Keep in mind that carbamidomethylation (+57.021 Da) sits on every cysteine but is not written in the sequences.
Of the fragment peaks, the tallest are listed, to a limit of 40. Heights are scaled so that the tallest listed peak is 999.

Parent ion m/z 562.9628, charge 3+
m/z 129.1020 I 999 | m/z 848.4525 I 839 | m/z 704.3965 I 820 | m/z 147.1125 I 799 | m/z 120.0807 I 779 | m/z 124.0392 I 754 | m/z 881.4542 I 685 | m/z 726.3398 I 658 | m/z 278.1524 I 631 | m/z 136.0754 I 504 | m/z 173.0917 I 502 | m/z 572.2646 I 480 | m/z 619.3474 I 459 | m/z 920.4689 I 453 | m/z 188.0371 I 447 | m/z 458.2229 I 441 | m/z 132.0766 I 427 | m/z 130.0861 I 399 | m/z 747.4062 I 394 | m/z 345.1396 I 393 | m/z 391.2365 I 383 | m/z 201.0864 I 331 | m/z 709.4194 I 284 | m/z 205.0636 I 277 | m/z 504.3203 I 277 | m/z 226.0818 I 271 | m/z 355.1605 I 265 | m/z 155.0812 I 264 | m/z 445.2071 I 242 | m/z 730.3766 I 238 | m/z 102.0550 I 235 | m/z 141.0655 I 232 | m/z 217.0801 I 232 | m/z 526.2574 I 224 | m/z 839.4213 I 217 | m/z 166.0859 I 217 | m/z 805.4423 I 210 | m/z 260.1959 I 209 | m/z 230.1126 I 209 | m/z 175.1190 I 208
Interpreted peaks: 147.11: y1 +K, 278.15: y2 +M, 391.24: y3 +I, 504.32: y4 +I, 619.35: y5 +D, 747.41: y6 +Q, 848.45: y7 +T, 201.09: b2 +AE, 458.22: b4 +KE, 572.26: b5 +N, 726.34: b7 +PG, 839.42: b8 +L, 129.10: y1-H2O, 130.09: y1-NH3, 730.38: y6-NH3, 355.16: b7-NH3²⁺, 526.26: b10-NH3²⁺, 173.09: a2, 155.08: internal PG, 230.11: internal TQ, 345.14: internal TQD, 102.06: E immonium
Match: AEKENPGLTQDIIMK - 99%
Mods: none | Monoisotopic mass: 1685.8658 Da | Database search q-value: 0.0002 | Protein match: Programmed cell death protein 10 (PDCD10, Q9BUL8) | Precursor neutral mass: 1685.867 Da | Order not shown by the fragments: A1-E2, K3-E4, P6-G7

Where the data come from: Origin (species): Homo sapiens. Recorded for this sample: strain: VCaP; material: prostate cancer cell line. Enzymatic digestion was performed using trypsin. Instrument used: Q Exactive Plus. Fragmentation used: HCD.